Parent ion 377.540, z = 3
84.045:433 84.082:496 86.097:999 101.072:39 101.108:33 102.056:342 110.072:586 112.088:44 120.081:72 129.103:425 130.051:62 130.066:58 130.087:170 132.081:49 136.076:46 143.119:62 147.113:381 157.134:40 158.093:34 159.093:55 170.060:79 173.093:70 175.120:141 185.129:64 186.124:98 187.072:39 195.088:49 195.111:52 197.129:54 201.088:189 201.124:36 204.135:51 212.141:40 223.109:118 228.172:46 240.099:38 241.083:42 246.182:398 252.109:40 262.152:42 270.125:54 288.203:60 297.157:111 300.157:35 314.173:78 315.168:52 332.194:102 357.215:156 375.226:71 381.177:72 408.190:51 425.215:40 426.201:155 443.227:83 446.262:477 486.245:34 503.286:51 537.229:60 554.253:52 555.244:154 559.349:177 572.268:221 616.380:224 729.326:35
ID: KGEQELAEVK
How sure: 0.99
Elemental formula: C48H83N13O18
Explained intensity: 70%
Bonds covered: 8 of 9
Source protein: Neutral amino acid transporter A (SLC1A4, P43007)
Residues: 484-493
Protein's organism: Homo sapiens
Measured neutral mass: 1129.598 Da
Order not shown by the fragments: K1-G2
What each peak is:
84.045 433 imm. E-H2O
84.082 496 imm. K-NH3
86.097 999 imm. L/I
101.072 39 imm. Q
101.108 33 a1
102.056 342 imm. E
110.072 586 n/a
112.088 44 n/a
120.081 72 n/a
129.103 425 y1-H2O
130.051 62 n/a
130.066 58 n/a
130.087 170 y1-NH3
132.081 49 n/a
136.076 46 n/a
143.119 62 n/a
147.113 381 y1
157.134 40 int LA-CO
158.093 34 n/a
159.093 55 n/a
170.060 79 n/a
173.093 70 int AE-CO
175.120 141 n/a
185.129 64 int LA
186.124 98 b2
187.072 39 int GE
195.088 49 n/a
195.111 52 n/a
197.129 54 n/a
201.088 189 int AE
201.124 36 n/a
204.135 51 n/a
212.141 40 n/a
223.109 118 n/a
228.172 46 y2-H2O
240.099 38 n/a
241.083 42 n/a
246.182 398 y2
252.109 40 n/a
262.152 42 n/a
270.125 54 n/a
288.203 60 n/a
297.157 111 b3-H2O
300.157 35 int AEV
314.173 78 int ELA
315.168 52 b3
332.194 102 n/a
357.215 156 y3-H2O
375.226 71 y3
381.177 72 n/a
408.190 51 n/a
425.215 40 b4-H2O
426.201 155 b4-NH3
443.227 83 b4
446.262 477 y4
486.245 34 n/a
503.286 51 n/a
537.229 60 n/a
554.253 52 b5-H2O
555.244 154 b5-NH3
559.349 177 y5
572.268 221 b5
616.380 224 n/a
729.326 35 n/a

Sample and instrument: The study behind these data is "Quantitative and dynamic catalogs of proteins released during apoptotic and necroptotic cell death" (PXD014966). The origin of the sample is Homo sapiens. Protein cleavage by trypsin. Acquired with HCD fragmentation.